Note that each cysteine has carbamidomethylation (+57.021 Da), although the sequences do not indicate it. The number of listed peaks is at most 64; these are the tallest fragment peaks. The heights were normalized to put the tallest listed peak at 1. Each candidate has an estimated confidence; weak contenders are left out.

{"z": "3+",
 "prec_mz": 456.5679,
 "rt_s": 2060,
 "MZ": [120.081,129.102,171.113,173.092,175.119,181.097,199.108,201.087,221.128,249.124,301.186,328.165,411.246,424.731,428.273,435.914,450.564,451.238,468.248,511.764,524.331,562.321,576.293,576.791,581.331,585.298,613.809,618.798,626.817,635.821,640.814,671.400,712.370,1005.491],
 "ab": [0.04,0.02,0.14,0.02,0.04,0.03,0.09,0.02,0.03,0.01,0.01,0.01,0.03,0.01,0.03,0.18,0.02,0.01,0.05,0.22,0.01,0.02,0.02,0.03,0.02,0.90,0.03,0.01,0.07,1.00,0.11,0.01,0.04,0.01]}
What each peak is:
* 175.12 = y1
* 428.27 = y3
* 424.73 = y6++
* 468.25 = y7++
* 511.76 = y8++
* 585.30 = y9++
* 635.82 = y10++
* 199.11 = b2
* 411.25 = y3-NH3
* 524.33 = y4-NH3
* 671.40 = y5-NH3
* 1005.49 = y8-NH3
* 576.29 = y9-H2O++
* 576.79 = y9-NH3++
* 626.82 = y10-H2O++
* 181.10 = b2-H2O
* 328.17 = b3-H2O
* 171.11 = a2
* 450.56 = precursor-H2O+++
* 221.13 = int TF-CO
* 249.12 = int TF
* 120.08 = F immonium
Possible identities: {"PTFSSCFLPRR": "99%"}
Calculated monoisotopic mass: 1366.6816 Da
Intensity explained: 85%
Observed mass: 1366.682 Da
Residues whose order the peaks leave open: C6-L8, P9-R10

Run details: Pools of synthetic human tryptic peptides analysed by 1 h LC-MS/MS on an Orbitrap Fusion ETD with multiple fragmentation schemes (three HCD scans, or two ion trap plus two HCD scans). Recorded for this sample: run type: standard. Fragmentation used: HCD. Sample: chemically synthesised peptides.